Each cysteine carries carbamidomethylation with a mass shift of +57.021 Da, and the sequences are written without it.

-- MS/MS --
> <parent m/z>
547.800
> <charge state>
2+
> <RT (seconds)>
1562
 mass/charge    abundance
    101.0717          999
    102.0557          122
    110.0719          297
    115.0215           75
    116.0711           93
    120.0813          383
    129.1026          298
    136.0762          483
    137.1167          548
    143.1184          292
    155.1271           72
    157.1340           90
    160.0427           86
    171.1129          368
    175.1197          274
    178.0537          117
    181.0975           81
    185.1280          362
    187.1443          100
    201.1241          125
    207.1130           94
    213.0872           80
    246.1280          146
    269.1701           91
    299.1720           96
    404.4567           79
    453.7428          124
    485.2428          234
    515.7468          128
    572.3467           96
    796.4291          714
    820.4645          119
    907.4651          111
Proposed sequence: VAQPTITDNK(+8)
Match probability: 0.99
Modified residues: a heavy SILAC label on K10; Chemical formula: C40[13C]6H79N11[15N]2O17; Theoretical neutral mass: 1093.5859 Da; Bond coverage: 5 of 9; From protein: Filamin-A (FLNA, P21333); Measured neutral mass: 1093.585 Da; Stretches of unproven order: V1-A2, P4-I6, T7-D8
Fragment ions: y1 (155.13); y2 (269.17); y4 (485.24); y7 (796.43); b2 (171.11); b3 (299.17); y1-H2O (137.12); y8-NH3 (907.47); y8-H2O++ (453.74); a2 (143.12); Imm-Q (101.07)

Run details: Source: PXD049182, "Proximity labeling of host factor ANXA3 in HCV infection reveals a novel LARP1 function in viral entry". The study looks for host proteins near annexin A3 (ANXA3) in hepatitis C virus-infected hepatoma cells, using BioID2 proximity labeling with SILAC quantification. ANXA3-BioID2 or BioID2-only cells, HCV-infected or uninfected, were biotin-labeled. The sample: organism: Homo sapiens; hepatitis C virus; strain: Huh7.5; material: cell lysate streptavidin pull-down; extract: biotinylated proteins, streptavidin enrichment, in-gel trypsin digest. The protease used was trypsin. Instrument: Q Exactive (fragmentation by HCD).